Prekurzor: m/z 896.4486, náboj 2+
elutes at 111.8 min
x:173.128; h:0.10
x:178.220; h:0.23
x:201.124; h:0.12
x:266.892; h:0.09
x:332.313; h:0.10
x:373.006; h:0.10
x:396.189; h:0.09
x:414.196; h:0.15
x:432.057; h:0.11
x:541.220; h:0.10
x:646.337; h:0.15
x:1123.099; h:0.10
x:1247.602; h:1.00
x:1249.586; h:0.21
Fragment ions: {"a2+": 173.128, "b2+": 201.124, "b5-H2O+": 414.196, "y5+": 646.337, "y10+": 1247.602}
Match: SLSSGIPDEFIC(cam)PITR
Chance of being right: 0.60
Other possibilities: other, 0.40
Observed mass: 1790.883 Da

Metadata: The biological material was derived from Homo sapiens. Sample details: material: retinal pigment epithelium, organelle-enriched fraction; clinical group: no AMD (Minnesota Grading System stage 1). Digested with trypsin. Acquired on Orbitrap Fusion Lumos.